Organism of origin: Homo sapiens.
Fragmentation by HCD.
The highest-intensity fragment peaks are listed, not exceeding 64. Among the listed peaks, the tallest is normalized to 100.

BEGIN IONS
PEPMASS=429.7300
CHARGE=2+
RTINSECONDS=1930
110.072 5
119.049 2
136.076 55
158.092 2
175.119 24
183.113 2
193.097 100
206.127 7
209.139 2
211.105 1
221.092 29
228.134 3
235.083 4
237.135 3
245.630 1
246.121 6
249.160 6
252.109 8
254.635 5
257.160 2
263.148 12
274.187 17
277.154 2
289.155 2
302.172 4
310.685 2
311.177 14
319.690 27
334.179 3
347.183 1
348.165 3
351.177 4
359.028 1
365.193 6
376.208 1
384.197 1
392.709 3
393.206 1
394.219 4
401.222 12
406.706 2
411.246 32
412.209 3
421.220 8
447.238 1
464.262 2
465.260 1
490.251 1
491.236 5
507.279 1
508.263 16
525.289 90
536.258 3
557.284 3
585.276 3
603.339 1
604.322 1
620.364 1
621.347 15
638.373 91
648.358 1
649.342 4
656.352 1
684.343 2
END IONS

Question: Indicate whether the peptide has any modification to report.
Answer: Nope.

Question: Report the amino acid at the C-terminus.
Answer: Residue: arginine (R).

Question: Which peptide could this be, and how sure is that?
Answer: GYLNHVR (0.90)

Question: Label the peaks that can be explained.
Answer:
110.072 → immonium H
136.076 → immonium Y
158.092 → y1-NH3
175.119 → y1
193.097 → a2
209.139 → internal HV-CO
221.092 → b2
228.134 → internal LN
237.135 → internal HV
249.160 → internal YL-CO
252.109 → internal NH
254.635 → y4-NH3 2+
257.160 → y2-NH3
263.148 → y4 2+
274.187 → y2
277.154 → internal YL
311.177 → y5-NH3 2+
319.690 → y5 2+
334.179 → b3
351.177 → internal NHV
365.193 → internal LNH
392.709 → y6-NH3 2+
394.219 → y3-NH3
401.222 → y6 2+
411.246 → y3
421.220 → parent-NH3 2+
464.262 → internal LNHV
507.279 → y4-H2O
508.263 → y4-NH3
525.289 → y4
557.284 → a5
585.276 → b5
621.347 → y5-NH3
638.373 → y5
656.352 → a6
684.343 → b6

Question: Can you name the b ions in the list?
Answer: b2, b3, b5 and b6.

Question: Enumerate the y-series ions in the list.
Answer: y1, y2, y3, y4, y5 and y6.